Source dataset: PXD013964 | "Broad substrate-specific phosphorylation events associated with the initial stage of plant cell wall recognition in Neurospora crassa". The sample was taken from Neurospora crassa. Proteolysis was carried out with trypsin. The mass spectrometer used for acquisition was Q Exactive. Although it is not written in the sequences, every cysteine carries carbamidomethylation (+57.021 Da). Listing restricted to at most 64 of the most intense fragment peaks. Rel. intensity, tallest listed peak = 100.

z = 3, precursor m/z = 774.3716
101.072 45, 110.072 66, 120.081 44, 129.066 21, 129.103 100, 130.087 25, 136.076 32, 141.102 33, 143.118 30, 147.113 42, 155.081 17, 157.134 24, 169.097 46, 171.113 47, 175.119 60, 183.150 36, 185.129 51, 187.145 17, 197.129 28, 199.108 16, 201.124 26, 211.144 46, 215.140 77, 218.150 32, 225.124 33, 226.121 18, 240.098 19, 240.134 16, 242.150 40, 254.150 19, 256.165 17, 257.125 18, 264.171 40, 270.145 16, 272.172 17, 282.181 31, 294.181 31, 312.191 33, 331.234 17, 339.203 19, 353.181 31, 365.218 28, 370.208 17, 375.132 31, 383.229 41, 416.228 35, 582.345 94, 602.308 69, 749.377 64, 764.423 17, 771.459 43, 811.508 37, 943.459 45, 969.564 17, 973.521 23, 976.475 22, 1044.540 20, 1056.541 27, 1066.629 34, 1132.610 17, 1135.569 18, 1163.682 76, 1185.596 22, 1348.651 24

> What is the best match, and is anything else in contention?
AGIQQMSEKYELGHFGICPR (0.90)

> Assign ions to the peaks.
y1+ 175.119, y2+ 272.172, y5+ 602.308, y6+ 749.377, y8+ 943.459, y9+ 1056.541, y11+ 1348.651, b2+ 129.066, b3+ 242.150, b4+ 370.208, b4-NH3+ 353.181, a2+ 101.072, immonium H 110.072, immonium F 120.081, immonium Y 136.076